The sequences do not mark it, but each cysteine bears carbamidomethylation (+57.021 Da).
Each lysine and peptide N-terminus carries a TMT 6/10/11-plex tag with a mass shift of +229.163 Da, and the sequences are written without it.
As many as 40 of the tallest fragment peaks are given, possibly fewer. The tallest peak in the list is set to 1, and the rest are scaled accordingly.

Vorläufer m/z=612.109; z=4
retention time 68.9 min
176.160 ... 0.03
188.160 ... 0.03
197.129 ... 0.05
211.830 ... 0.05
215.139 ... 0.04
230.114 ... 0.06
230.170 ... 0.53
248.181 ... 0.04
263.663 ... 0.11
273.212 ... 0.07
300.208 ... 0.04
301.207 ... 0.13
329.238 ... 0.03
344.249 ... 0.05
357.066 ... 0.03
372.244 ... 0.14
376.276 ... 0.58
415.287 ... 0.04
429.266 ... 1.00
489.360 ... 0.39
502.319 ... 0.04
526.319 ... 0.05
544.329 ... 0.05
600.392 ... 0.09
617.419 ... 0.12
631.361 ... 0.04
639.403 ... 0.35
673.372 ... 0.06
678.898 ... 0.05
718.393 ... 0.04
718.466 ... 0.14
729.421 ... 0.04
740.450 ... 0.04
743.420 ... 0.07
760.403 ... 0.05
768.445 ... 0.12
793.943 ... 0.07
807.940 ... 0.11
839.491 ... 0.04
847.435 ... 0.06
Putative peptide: AAGPLESSGKEEITQLK [almost certain, 99%]
Modified residues: only the fixed ones; Formula: C99[13C]12H188N23[15N]3O34; Calculated monoisotopic mass: 2444.4095 Da; Observed mass: 2444.407 Da; Stretches of unproven order: S7-K10
Marked peaks:
ion	m/z
b3+	429.27
y1+	376.28
tag ion	230.17
y2+	489.36
b5+	639.40
b2+	372.24
y4+	718.47
b1+	301.21
b6+	768.45
y3+	617.42
b12++	807.94
y3-NH3+	600.39
b11++	743.42
a1+	273.21
int(GKEE)	673.37
int(TQ)	230.11
a2+	344.25
int(IT-H2O)	197.13
b10++	678.90
b4+	526.32
int(GKE)	544.33
a6+	740.45
int(SGK)	502.32
int(GK)	415.29
int(SGKE)	631.36
int(IT)	215.14
y11++	839.49

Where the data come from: Species of origin: Mus musculus. The proteins underwent trypsin digestion. The mass spectrometer used for acquisition was Q Exactive HF.